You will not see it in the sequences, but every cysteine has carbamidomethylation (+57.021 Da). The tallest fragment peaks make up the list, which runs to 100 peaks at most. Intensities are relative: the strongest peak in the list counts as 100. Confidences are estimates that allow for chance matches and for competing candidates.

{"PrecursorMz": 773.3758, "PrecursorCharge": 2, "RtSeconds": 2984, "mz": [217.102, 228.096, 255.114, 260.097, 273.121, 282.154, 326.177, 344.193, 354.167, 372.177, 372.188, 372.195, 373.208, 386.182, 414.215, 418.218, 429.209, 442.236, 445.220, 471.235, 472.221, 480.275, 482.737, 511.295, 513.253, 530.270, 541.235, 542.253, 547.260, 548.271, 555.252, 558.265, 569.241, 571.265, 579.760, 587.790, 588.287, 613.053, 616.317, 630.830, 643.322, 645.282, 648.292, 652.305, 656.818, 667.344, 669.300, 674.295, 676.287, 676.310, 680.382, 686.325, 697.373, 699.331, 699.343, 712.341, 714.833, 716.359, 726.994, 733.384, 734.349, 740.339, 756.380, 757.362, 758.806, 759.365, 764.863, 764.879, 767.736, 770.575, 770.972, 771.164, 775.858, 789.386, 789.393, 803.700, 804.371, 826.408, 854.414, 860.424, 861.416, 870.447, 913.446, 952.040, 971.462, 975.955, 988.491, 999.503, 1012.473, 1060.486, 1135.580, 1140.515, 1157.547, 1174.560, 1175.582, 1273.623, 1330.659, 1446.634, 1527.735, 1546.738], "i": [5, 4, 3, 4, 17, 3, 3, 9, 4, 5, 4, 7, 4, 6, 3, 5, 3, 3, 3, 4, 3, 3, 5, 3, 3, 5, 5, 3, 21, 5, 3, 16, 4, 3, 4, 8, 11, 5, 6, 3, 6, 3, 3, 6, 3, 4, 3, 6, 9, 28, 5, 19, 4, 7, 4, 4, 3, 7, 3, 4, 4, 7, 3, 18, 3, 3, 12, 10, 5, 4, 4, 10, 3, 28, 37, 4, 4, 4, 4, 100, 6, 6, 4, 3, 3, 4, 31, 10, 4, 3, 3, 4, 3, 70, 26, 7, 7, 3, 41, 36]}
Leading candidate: NTGVWQALQ[Deamidated]EGWR
Probability: 99%
Monoisotopic mass: 1544.7372 Da; Precursor mass error: -0.1 ppm; Cleavages seen: 10 of 12; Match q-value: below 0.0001; Observed mass: 1544.737 Da
Assignments: 255.114 b3-H2O, 273.121 b3, 344.193 a4, 354.167 LQ[Deamidated]E-H2O internal, 372.177 LQ[Deamidated]E internal, 372.188 b4, 386.182 WQA internal, 414.215 VWQ internal, 418.218 y3, 471.235 GVWQ internal, 530.270 a5, 541.235 b5-NH3, 547.260 y4, 558.265 b5, 587.790 y9++, 588.287 y9++ isotope, 656.818 y11-H2O++, 669.300 b6-NH3, 676.310 y5, 686.325 b6, 716.359 y12++, 740.339 b7-NH3, 757.362 b7, 764.863 parent-NH3++, 789.386 y6, 860.424 y7, 870.447 b8, 971.462 y8-NH3, 988.491 y8, 999.503 b9, 1157.547 y9-NH3, 1174.560 y9, 1273.623 y10, 1330.659 y11

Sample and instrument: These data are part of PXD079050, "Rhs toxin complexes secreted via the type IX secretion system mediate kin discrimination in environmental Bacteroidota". This sample is of Chryseobacterium nematophagum origin. Experimental condition: material: culture supernatant (secreted proteins); genotype: wild type; time: overnight culture; extract: TCA precipitation. For digestion, trypsin was used. The mass spectrometer used for acquisition was timsTOF HT.